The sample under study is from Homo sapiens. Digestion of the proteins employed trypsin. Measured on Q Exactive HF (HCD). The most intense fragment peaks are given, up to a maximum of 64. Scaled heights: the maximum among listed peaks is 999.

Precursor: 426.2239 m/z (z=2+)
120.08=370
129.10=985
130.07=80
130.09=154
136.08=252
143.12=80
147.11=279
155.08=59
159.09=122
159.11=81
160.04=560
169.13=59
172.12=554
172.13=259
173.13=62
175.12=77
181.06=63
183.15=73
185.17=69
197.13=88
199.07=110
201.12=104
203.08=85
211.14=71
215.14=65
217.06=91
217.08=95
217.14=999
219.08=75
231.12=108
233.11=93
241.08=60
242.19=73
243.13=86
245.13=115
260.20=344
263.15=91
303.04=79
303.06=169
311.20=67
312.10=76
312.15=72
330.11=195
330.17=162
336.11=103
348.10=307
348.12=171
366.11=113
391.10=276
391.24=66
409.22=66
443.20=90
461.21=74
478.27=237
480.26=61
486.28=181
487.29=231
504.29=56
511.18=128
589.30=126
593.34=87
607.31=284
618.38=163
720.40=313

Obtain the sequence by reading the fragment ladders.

The precursor at m/z 426.2239 with charge 2+ has a neutral mass of 850.433 Da.

y-ion ladder, read starting at the C-terminus, from H2O plus a proton (19.018):
y1 147.11: +128.09 = K
y2 260.20: +113.09 = L/I
y3 391.24: +131.04 = M
y4 478.27: +87.03 = S
y5 607.31: +129.04 = E
y6 720.40: +113.09 = L/I
MH+ - last y ion: 131.04 = M

Reading from the N-terminal end, the b series starts at a proton (1.007):
b2 245.13: +244.12 = a gap that could be F + P, or L/I + M
b4 461.21: +216.08 = a gap that could be C + L/I, or D + T, or E + S
The gap from the last b ion to the whole peptide (MH+, less water) is 372.22, which corresponds to an unassigned stretch

Match: MLESMIK, calculated mass 850.429 Da. The steps do not tell L from I, so the letters chosen there are not shown by the ladders.

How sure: 99%
Peak labels: y1-H2O (129.10), y1-NH3 (130.09), y1 (147.11), a2 (217.14), y4-NH3²⁺ (231.12), y2-H2O (242.19), b2 (245.13), y2 (260.20), int LES-H2O (312.15), int ESM-H2O (330.11), int LES (330.17), int ESM (348.12), y3 (391.24), b4-H2O (443.20), b4 (461.21), y4 (478.27), y5-H2O (589.30), y5 (607.31), y6 (720.40)